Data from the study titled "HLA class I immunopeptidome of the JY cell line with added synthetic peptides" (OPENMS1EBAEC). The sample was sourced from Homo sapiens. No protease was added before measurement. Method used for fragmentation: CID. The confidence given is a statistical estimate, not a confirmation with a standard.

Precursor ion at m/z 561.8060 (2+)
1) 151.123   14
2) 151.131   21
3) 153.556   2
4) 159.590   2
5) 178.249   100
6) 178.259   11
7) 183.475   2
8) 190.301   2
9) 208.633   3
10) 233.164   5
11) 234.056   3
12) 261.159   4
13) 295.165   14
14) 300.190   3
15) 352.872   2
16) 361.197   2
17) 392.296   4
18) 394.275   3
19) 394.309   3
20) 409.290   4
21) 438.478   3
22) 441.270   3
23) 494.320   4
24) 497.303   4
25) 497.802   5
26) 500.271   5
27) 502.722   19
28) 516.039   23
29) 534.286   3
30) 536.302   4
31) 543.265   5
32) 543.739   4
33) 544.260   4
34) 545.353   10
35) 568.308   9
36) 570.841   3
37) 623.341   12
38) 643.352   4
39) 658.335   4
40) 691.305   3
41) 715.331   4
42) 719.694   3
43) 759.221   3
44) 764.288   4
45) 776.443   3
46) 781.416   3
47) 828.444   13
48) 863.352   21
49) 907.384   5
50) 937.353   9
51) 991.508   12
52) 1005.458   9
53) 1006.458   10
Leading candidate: LLDSASAGLYL (confident, 99%)
Modifications: none
Calculated mass: 1121.5968 Da
Precursor mass error: +0.5 ppm
Explained intensity: 16%
Backbone bonds with an ion: 6 of 10
Organism: Homo sapiens
Ion assignments: 295.165 [y2], 828.444 [b9], 623.341 [y6], 991.508 [b10], 500.271 [b5], 536.302 [y5], 658.335 [b7], 781.416 [y8]